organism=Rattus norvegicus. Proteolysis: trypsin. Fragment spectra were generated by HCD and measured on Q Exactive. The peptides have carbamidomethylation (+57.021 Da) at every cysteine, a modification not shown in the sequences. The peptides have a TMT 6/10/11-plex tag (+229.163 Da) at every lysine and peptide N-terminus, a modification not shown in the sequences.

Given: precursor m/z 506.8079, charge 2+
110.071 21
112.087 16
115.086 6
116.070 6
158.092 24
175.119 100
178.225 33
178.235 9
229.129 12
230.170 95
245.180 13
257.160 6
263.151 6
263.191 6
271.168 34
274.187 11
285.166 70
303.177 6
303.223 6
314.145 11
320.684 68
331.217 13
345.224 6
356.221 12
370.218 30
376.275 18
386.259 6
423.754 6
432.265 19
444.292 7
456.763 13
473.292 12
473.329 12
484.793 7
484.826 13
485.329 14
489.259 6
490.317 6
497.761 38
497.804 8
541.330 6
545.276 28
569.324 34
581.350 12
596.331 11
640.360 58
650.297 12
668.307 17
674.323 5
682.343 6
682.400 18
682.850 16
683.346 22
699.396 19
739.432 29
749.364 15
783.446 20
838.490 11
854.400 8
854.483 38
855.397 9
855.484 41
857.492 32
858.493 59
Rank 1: TTHAVVR (99%)
Elemental formula: C41[13C]4H78N13[15N]O12; Calculated monoisotopic mass: 1011.6028 Da; Mass error: -1.5 ppm; Intensity explained: 44%; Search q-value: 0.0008; Protein: Adenosine deaminase (Ada, Q920P6); Protein positions: 276-282; Organism: Rattus norvegicus; Order taken from the database: none
Fragment assignments: 110.071: Imm-H, 112.087: Imm-R-NH3, 158.092: y1-NH3, 175.119: y1, 230.170: whole tag, 257.160: y2-NH3, 274.187: y2, 303.223: a1, 320.684: b4²⁺, 331.217: b1, 370.218: b5²⁺, 432.265: b2, 444.292: y4, 497.804: prec-H2O²⁺, 541.330: a3, 569.324: b3, 581.350: y5, 640.360: b4, 682.400: y6, 739.432: b5, 838.490: b6